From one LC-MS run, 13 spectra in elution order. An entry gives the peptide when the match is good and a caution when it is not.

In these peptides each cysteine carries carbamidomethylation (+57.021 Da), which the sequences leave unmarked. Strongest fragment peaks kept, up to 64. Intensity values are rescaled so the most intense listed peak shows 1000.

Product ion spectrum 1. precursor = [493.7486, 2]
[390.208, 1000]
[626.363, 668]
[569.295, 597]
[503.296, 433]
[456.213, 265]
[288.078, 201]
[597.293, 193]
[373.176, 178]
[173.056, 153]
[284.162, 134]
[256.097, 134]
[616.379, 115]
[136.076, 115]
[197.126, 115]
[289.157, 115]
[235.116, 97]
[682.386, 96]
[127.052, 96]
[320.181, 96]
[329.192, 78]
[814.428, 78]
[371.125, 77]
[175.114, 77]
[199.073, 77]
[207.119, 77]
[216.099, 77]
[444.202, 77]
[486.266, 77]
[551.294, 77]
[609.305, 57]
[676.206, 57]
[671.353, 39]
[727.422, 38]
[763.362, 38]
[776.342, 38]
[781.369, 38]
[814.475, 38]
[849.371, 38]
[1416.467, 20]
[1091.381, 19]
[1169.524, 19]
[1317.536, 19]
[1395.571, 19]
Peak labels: nothing assigned
Peptide: not identified

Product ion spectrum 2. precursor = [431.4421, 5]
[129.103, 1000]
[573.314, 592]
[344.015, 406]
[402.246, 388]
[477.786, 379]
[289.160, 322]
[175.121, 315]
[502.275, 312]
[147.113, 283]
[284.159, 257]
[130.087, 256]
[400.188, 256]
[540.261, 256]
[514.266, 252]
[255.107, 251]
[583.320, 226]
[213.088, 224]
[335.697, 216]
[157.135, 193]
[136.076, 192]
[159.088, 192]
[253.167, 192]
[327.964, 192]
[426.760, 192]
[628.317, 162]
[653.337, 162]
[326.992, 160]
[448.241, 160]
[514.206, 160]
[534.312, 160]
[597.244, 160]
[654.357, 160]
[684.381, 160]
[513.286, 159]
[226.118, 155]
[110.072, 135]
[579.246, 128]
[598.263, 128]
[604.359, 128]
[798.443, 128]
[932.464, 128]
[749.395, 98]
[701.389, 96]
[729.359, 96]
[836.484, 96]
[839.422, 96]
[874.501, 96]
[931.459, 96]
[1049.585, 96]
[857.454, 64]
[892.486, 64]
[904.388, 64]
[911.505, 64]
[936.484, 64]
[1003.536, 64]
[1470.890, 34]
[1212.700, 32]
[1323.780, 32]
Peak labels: nothing assigned
Peptide: no peptide assigned

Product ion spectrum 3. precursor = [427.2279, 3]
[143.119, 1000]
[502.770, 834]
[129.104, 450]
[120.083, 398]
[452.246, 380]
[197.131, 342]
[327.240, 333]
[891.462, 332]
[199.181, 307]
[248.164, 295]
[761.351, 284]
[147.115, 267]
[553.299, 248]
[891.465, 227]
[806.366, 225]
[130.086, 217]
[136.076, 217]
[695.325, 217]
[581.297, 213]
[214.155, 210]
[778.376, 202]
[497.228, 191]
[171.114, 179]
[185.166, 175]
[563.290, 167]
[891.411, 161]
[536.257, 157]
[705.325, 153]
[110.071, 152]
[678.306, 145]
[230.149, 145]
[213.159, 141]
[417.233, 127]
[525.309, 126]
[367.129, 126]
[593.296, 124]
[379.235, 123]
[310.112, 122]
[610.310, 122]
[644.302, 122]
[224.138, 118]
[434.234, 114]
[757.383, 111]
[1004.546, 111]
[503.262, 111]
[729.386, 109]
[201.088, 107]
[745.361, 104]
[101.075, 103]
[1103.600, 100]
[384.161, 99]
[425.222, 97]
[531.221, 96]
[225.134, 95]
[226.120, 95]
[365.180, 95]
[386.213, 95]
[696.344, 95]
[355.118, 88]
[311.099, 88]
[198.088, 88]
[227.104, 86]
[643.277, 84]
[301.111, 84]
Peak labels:
502.770: b9++
129.104: y1-H2O
120.083: F immonium
891.462: y7
147.115: y1
130.086: y1-NH3
1004.546: y8
729.386: b7
Peptide: GAFLDKPKM[Oxidation]EK, tentative

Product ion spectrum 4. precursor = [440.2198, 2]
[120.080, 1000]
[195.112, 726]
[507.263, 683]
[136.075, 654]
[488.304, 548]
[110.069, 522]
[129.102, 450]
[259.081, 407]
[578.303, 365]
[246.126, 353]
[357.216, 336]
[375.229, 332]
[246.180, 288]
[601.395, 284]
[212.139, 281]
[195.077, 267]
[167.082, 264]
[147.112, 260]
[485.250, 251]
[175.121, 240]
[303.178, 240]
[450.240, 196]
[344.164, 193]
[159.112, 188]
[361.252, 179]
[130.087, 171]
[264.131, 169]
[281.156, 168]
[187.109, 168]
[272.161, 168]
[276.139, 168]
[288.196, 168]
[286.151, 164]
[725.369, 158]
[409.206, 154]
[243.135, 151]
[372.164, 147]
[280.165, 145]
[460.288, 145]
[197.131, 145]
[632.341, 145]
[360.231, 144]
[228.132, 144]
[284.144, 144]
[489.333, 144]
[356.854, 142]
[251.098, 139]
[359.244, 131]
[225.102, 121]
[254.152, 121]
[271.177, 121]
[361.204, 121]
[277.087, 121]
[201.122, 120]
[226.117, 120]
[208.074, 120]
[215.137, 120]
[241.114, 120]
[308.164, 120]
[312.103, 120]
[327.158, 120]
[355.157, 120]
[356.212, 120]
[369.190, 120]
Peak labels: nothing assigned
Peptide: unidentified

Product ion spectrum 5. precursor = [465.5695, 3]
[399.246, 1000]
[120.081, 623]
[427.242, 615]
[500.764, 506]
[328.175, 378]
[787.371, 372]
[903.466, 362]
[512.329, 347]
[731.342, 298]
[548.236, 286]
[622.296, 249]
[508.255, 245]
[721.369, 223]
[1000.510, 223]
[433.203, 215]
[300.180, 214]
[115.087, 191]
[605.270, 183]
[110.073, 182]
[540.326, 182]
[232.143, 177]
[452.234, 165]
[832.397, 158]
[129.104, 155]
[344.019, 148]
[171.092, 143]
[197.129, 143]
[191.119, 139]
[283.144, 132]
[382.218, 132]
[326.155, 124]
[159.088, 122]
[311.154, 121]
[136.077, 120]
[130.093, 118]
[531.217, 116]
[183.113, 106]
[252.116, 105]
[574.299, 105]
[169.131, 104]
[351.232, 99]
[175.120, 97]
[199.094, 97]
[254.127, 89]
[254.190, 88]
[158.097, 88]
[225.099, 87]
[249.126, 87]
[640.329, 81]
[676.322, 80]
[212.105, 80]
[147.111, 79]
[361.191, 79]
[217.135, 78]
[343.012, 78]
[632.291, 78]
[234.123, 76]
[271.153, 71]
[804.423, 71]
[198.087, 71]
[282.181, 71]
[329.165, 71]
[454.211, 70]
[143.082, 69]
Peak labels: nothing assigned
Peptide: unidentified

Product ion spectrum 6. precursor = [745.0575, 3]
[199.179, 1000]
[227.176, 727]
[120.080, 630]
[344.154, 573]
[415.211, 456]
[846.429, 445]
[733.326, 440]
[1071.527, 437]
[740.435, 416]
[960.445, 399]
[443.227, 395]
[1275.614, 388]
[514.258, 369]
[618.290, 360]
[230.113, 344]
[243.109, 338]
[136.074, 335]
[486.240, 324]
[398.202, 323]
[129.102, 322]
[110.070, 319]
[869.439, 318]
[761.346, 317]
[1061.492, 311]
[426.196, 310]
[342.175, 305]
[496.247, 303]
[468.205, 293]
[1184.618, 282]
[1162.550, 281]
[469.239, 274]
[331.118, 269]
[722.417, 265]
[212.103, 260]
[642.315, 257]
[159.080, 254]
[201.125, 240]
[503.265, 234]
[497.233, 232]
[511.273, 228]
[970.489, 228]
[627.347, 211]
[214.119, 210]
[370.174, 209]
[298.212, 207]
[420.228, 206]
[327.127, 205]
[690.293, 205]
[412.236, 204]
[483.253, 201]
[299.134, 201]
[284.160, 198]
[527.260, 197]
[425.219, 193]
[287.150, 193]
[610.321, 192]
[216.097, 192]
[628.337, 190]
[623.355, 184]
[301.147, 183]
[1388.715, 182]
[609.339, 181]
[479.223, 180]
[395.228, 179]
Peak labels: nothing assigned
Peptide: unknown

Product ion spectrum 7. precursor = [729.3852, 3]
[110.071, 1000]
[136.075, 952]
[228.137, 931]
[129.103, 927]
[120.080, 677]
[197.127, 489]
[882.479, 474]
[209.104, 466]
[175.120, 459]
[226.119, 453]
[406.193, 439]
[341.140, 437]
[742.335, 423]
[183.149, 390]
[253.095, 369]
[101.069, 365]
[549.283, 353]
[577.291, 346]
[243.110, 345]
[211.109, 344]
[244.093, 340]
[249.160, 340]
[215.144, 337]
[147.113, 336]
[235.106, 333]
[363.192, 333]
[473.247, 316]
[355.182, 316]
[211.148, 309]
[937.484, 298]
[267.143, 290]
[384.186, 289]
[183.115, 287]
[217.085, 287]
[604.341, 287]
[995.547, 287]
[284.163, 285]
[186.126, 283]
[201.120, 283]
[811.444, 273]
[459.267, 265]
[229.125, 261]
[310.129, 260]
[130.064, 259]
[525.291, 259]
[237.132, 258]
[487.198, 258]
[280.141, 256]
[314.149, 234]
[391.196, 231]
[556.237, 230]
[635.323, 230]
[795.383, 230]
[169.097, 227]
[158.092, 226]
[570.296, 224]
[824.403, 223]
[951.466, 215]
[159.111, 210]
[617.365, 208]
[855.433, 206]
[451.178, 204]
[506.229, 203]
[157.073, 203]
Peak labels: nothing assigned
Peptide: unassigned

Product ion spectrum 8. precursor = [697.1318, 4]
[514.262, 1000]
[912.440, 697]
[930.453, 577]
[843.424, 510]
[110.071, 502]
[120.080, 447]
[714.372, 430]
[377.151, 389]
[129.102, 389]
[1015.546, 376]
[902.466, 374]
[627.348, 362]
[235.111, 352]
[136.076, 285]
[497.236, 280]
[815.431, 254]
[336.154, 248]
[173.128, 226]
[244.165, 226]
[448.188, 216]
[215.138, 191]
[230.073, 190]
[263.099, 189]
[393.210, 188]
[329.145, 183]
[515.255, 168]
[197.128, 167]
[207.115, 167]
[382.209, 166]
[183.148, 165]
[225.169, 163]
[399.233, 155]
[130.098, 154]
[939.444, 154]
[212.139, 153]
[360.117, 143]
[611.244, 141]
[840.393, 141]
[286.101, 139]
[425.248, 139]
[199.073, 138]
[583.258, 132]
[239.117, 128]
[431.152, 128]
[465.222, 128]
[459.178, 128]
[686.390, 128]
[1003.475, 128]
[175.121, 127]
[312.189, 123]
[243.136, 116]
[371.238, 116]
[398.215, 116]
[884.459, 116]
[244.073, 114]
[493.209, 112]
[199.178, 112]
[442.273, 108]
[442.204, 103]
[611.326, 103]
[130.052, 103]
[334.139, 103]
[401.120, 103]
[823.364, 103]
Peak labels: nothing assigned
Peptide: no confident match

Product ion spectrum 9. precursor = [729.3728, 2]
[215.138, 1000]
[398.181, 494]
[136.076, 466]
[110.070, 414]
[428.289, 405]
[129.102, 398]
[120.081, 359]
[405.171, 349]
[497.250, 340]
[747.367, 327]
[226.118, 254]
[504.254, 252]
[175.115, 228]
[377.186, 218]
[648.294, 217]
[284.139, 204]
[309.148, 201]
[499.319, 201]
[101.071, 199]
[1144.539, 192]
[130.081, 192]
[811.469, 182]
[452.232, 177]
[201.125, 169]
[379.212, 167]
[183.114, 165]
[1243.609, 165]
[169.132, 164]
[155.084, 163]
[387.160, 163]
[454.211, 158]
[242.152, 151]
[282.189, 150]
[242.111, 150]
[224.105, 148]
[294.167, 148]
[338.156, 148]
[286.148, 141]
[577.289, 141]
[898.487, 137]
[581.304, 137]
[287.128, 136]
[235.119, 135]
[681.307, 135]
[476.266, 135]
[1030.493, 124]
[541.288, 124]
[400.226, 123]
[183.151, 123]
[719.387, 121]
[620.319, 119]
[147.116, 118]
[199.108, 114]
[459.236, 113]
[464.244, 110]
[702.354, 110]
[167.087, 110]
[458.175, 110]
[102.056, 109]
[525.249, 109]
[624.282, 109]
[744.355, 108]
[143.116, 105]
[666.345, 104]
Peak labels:
215.138: y2
398.181: internal PWN
136.076: Y immonium
497.250: internal VPWN
747.367: b7
226.118: b2-H2O
648.294: b6
1144.539: b10
1243.609: b11
242.111: internal PGS
1030.493: b9
Peptide: DKPGSYVPWNVPV, leaning

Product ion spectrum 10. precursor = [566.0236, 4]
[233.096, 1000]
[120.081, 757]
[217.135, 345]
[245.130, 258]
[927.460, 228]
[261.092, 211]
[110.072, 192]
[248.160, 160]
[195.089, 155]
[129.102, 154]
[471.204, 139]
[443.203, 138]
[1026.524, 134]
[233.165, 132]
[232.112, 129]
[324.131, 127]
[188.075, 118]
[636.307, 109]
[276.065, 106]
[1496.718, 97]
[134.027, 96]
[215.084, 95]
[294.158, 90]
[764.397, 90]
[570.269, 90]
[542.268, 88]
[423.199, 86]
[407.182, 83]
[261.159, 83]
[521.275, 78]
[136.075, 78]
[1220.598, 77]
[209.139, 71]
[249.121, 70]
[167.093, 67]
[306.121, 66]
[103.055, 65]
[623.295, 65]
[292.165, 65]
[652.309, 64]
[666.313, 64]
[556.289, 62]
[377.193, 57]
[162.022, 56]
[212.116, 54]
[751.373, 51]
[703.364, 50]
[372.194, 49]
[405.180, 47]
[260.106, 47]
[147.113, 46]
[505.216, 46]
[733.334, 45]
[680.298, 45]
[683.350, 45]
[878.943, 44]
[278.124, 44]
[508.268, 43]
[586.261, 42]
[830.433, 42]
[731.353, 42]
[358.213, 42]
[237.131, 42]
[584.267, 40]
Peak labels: nothing assigned
Peptide: unassigned

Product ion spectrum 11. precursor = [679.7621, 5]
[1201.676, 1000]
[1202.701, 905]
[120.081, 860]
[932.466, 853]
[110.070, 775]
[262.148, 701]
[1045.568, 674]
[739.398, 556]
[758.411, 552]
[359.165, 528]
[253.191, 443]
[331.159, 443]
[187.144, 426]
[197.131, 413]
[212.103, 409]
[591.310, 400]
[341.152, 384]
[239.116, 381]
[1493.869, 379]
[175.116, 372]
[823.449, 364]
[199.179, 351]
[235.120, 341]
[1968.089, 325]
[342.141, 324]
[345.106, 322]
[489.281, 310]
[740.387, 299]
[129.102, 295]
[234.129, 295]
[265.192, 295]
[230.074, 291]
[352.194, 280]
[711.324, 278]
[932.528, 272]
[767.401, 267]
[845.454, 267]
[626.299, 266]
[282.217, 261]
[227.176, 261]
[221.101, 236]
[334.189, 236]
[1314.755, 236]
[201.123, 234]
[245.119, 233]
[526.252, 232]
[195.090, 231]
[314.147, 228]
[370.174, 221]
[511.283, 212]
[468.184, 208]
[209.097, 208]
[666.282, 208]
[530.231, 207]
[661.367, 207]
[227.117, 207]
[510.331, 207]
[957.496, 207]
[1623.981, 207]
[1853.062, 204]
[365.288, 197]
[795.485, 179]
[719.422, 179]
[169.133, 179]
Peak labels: nothing assigned
Peptide: unidentified

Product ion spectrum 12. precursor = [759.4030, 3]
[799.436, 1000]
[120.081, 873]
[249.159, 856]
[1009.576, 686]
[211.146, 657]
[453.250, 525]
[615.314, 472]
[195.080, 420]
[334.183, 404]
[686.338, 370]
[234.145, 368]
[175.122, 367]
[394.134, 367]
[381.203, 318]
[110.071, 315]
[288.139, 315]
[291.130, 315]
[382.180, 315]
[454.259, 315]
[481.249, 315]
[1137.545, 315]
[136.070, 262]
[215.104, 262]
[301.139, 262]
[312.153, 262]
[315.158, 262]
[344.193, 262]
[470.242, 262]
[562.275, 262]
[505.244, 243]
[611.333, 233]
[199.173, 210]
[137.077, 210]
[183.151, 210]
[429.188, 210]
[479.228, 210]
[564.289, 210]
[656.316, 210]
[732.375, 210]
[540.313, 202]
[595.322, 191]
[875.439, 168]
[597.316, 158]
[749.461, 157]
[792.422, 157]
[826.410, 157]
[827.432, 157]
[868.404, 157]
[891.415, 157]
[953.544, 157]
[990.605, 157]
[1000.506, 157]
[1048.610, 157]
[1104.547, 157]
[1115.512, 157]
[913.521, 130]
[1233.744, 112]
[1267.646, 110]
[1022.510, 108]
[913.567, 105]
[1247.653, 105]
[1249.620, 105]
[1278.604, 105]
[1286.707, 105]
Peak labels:
799.436: y7
120.081: F immonium
249.159: a2
1009.576: y9
453.250: a4
615.314: y5
334.183: b3
686.338: y6
234.145: y2
382.180: internal SFF
481.249: b4
1267.646: b12
1022.510: b10-H2O
1249.620: b12-H2O
Peptide: LYGFLQSGSSLNPLLASFFSK, fairly confident

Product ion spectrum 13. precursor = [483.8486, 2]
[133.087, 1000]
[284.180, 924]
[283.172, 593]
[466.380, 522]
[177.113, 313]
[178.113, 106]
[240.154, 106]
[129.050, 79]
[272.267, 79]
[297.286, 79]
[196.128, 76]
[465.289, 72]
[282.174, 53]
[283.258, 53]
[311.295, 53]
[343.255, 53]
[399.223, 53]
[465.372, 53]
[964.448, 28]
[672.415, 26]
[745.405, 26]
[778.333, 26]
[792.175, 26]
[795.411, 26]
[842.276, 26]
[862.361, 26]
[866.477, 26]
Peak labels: nothing assigned
Peptide: no confident match

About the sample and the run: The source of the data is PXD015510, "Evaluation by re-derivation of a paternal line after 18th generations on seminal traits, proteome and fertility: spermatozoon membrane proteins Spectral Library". The sample material stems from Oryctolagus cuniculus cuniculus. Cleavage enzyme: trypsin. Spectrometer: TripleTOF 5600.